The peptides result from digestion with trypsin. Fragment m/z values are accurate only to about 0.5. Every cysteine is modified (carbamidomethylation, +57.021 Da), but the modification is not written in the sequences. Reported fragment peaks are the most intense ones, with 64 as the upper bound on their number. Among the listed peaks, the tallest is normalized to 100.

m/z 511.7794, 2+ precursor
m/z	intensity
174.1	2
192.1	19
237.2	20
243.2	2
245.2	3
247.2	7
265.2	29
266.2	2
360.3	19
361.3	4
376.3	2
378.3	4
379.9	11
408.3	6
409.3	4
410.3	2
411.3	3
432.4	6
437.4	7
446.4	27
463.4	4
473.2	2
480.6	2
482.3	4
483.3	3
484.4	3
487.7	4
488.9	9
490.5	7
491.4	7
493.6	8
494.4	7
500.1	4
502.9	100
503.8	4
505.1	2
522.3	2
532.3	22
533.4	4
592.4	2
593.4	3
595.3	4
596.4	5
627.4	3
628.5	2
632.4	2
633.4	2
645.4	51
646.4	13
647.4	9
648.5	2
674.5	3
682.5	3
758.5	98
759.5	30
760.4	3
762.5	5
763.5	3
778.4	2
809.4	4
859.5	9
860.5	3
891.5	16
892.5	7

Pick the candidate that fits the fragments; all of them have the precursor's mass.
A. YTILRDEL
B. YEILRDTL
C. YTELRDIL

A

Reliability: almost certain, 99%
Interpreted peaks:
a2	237.2
y2-H2O	243.2
b2-H2O	247.2
b2	265.2
b3-H2O	360.3
b3-H2O M+1	361.3
y3	376.3
b3	378.3
y6 2+	379.9
b7 2+	446.4
precursor-H2O 2+	502.9
y4	532.3
y4 M+1	533.4
y5-H2O	627.4
y5	645.4
y5 M+1	646.4
b5	647.4
b5 M+1	648.5
y6	758.5
y6 M+1	759.5
b6	762.5
b6 M+1	763.5
y7	859.5
y7 M+1	860.5
b7	891.5
b7 M+1	892.5